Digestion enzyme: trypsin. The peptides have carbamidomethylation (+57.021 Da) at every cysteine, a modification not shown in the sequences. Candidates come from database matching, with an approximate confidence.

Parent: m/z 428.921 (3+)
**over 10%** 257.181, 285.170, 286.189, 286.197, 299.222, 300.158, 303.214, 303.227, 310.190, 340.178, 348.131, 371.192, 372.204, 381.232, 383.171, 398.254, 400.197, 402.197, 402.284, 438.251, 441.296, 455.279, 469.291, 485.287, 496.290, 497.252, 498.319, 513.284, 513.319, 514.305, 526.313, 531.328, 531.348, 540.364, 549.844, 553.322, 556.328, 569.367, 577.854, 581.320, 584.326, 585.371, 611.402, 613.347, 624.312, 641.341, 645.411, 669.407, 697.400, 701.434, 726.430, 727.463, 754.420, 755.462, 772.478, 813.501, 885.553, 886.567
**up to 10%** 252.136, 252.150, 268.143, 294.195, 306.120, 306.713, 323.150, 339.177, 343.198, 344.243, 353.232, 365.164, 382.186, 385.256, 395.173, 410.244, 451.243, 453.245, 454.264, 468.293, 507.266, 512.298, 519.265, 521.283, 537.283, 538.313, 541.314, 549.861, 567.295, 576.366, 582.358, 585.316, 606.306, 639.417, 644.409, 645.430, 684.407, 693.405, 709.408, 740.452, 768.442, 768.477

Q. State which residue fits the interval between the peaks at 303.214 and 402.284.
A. The spacing comes out at 99.070. That corresponds to valine (V), residue mass 99.068.

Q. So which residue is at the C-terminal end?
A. It is arginine (R).

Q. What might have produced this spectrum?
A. {"DAGRIAGLEVKR": "99%"}

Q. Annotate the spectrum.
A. internal AGR 285.170; y2-NH3 286.189; internal GLE 300.158; y2 303.214; internal AGLE 371.192; a4 372.204; b4-H2O 382.186; b4-NH3 383.171; y3-NH3 385.256; internal AGRI 398.254; b4 400.197; y3 402.284; a5 485.287; b5 513.284; y4-H2O 513.319; y4-NH3 514.305; y4 531.328; y10²⁺ 549.844; b6-NH3 567.295; y11-H2O²⁺ 576.366; b6 584.326; y11²⁺ 585.371; a7 613.347; b7-NH3 624.312; b7 641.341; y5 644.409; y6-NH3 684.407; y6 701.434; a8 726.430; b8 754.420; y7 772.478; y8 885.553

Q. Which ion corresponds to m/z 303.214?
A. The ion observed at m/z 303.214 is y2. It represents the last 2 residues (KR), charge 1+.

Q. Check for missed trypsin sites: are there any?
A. The chain stayed uncut after R4 and K11, which makes 2.